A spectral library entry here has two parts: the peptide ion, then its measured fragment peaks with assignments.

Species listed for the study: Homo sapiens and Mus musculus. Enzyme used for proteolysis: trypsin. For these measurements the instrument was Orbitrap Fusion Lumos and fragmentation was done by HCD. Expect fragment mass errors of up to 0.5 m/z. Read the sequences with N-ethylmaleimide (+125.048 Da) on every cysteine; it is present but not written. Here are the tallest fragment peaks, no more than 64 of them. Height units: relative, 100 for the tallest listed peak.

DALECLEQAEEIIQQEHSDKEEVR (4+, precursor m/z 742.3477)
159.11	29	a2
175.11	15	y1
187.10	30	b2
200.18	17	?
228.13	27	?
243.17	15	?
249.19	49	?
277.18	57	?
300.18	14	b3
314.20	20	?
341.29	13	?
358.19	15	?
423.32	15	?
471.22	20	?
498.29	19	?
510.27	18	?
639.36	29	?
684.46	21	?
692.85	28	y11++
727.27	14	?
749.57	39	y12++
754.37	76	?
755.34	30	?
774.38	18	?
791.38	31	?
806.19	39	y13++
847.53	17	?
864.40	19	?
865.47	17	?
870.66	36	y14++
871.52	18	?
882.41	100	?
883.40	48	?
886.49	16	?
887.50	19	?
904.50	47	?
905.51	25	?
926.58	15	?
935.18	50	y15++
936.09	15	?
942.62	32	?
966.61	13	?
970.68	45	y16++
971.58	25	?
986.55	18	?
995.50	41	?
996.48	27	?
1003.61	23	?
1004.56	14	?
1025.87	22	?
1034.70	40	y17++
1035.79	18	?
1090.63	13	?
1092.56	19	?
1099.01	26	y18++
1099.74	28	?
1109.55	73	?
1110.55	40	?
1155.91	15	y19++
1205.66	25	?
1206.65	13	?
1222.64	65	?
1223.60	44	?
1224.59	14	?
Reliability: very strong, 99%

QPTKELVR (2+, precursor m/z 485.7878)
110.11	1	?
112.17	1	?
129.16	3	?
130.09	1	?
142.17	1	?
147.11	1	?
157.13	2	?
158.11	2	y1-NH3
175.16	11	y1
186.12	1	?
197.14	1	?
198.15	7	a2
214.10	1	?
215.10	1	?
226.14	2	b2
227.05	1	?
239.17	1	?
257.18	3	y2-NH3
257.99	1	?
274.22	100	y2
275.18	11	?
284.23	1	?
295.21	1	?
313.18	1	?
327.15	1	?
398.36	1	?
406.33	1	?
423.04	2	?
440.83	2	?
451.36	1	?
462.46	1	?
468.47	2	?
471.47	3	?
476.63	5	?
477.38	5	?
599.35	1	?
600.38	1	?
601.35	2	?
625.44	8	?
626.46	3	?
641.41	1	?
680.37	1	?
685.48	1	?
686.48	2	?
697.45	98	b6
698.40	34	b6 isotope
699.14	3	?
728.44	6	y6-NH3
729.39	3	y6-NH3 isotope
745.36	2	?
768.49	3	a7
769.50	1	?
796.48	4	b7
797.50	2	b7 isotope
814.52	2	?
Reliability: strong, 85%

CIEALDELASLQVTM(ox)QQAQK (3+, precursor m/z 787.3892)
147.15	21	y1
169.10	31	?
199.21	19	?
201.16	29	a1
226.13	27	?
242.22	18	?
250.15	48	?
269.08	34	?
275.17	18	y2
278.14	55	?
314.20	69	a2
315.13	19	?
342.15	34	b2
346.29	21	y3
358.19	21	?
391.28	48	?
397.16	30	?
399.24	21	?
426.03	27	y7++
429.27	29	?
454.20	20	?
471.26	60	b3
481.10	23	?
482.18	44	?
497.18	22	?
506.80	24	b8++
524.24	20	b4-H2O
526.21	41	?
527.24	48	?
540.27	24	?
542.24	100	b4
543.24	28	b4 isotope
544.60	19	?
567.24	24	?
577.08	18	?
585.38	20	?
603.28	17	?
642.38	17	b11++
655.33	42	b5
724.35	19	?
727.50	17	?
770.37	39	b6
831.41	17	?
850.47	62	y7
851.44	26	y7 isotope
854.45	23	?
885.45	18	?
899.43	46	b7
901.58	23	?
926.50	17	?
949.47	41	y8
950.48	21	y8 isotope
964.10	28	?
985.80	21	?
986.59	23	?
1013.68	27	?
1045.48	31	?
1060.49	22	y9-NH3
1077.56	33	y9
1078.52	21	y9 isotope
1277.67	23	y11
1305.61	26	?
1306.66	20	?
1404.67	28	?
Reliability: very strong, 99%

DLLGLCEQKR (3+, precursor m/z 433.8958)
116.07	10	?
120.13	21	?
128.04	9	?
129.20	7	?
130.19	15	?
136.09	100	?
137.02	7	?
143.05	18	?
144.10	11	?
147.09	7	?
156.17	8	?
158.09	11	y1-NH3
162.12	9	?
169.14	13	?
171.07	9	?
175.19	17	y1
183.11	14	?
185.17	7	?
195.10	11	?
201.14	89	a2
202.16	11	?
213.10	7	?
214.16	10	?
219.16	10	?
225.27	13	?
229.14	26	b2
249.14	54	?
250.13	10	?
259.15	14	?
277.18	17	?
306.17	8	?
307.98	10	?
348.21	8	?
372.24	8	?
394.56	10	y5++
395.35	9	?
401.45	7	?
409.32	8	?
431.29	17	y3
451.39	9	y6++
479.88	16	y7++
519.35	19	?
520.37	10	?
523.29	7	?
527.64	8	?
528.32	8	?
530.36	7	?
536.40	12	y8++
560.21	28	y4
566.31	8	?
584.29	7	?
590.37	86	?
591.31	34	?
605.33	8	?
616.34	23	?
620.30	9	?
637.30	15	?
703.43	22	?
754.34	7	?
788.37	32	y5
789.38	14	y5 isotope
901.34	8	y6
958.54	13	y7
959.55	14	?
Reliability: very strong, 99%